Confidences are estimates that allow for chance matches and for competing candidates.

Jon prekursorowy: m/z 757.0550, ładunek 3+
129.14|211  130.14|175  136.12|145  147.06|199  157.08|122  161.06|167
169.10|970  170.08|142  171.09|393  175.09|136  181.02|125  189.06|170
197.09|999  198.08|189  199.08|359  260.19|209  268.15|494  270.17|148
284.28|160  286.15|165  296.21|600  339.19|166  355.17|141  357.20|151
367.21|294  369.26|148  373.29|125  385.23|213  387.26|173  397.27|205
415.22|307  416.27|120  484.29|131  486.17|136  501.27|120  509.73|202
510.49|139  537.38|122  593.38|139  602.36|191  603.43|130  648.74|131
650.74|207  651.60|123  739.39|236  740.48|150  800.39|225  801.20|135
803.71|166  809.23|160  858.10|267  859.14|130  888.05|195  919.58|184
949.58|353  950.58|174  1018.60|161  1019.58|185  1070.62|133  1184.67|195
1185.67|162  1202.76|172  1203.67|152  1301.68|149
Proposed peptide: TSPVVAPTSEPSS(ph)PLHTQLLK (high, 95%)
Modified residues: phosphorylation on S13 | Chemical formula: C97H162N25O35P | Precursor mass error: +1.3 ppm | Explained intensity: 36% | Species: Mus musculus | Neutral mass: 2268.143 Da | Order not shown by the fragments: T1-S2, P7-E10, P11-S13, P14-L15
Peak annotations:
y(1)-H2O: 129.14
y(1): 147.06
a(2): 161.06
b(2)-H2O: 171.09
b(2): 189.06
y(2): 260.19
b(3)-H2O: 268.15
b(3): 286.15
a(4): 357.20
b(4)-H2O: 367.21
y(3): 373.29
b(4): 385.23
b(5): 484.29
y(4): 501.27
b(6)-H2O: 537.38
y(5): 602.36
y(11)++: 650.74
y(6): 739.39
y(14)-H2O++: 800.39
y(15)++: 858.10
y(8): 949.58
y(8) isotope: 950.58
y(9)-H3PO4: 1018.60

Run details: Species of origin: Mus musculus. Spectra from Orbitrap Fusion Lumos. Low-resolution MS/MS; allow 0.5 m/z on fragment masses.